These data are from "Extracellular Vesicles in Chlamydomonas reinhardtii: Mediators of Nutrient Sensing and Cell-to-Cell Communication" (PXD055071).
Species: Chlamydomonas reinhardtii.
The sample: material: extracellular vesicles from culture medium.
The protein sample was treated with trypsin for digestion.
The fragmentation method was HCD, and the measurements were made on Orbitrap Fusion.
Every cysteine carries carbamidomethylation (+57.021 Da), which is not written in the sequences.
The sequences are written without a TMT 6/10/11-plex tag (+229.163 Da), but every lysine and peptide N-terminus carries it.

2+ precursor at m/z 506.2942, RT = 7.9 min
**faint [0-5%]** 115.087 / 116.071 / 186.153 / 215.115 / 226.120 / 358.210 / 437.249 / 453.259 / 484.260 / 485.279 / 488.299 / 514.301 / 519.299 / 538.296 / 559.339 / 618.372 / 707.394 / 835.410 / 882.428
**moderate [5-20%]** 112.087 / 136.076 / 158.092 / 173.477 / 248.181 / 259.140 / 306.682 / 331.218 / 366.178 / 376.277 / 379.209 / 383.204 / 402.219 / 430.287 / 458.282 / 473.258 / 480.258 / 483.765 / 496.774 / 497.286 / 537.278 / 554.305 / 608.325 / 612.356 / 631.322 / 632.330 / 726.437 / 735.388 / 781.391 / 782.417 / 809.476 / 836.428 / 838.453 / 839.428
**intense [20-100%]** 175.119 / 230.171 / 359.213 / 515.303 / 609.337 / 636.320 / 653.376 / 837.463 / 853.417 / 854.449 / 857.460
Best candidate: EVGPPQR
Confidence: very strong
Modifications: only the fixed ones
Bond coverage: 5 of 6
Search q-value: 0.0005
Protein's organism: Chlamydomonas reinhardtii
Order taken from the database: P5-Q6
Peaks accounted for: 112.087 immonium R-NH3; 158.092 y1-NH3; 175.119 y1; 230.171 intact tag; 331.218 a1; 359.213 b1; 383.204 y3-NH3; 430.287 a2; 458.282 b2; 480.258 y4-NH3; 497.286 y4; 515.303 b3; 537.278 y5-NH3; 554.305 y5; 612.356 b4; 653.376 y6; 809.476 a6; 837.463 b6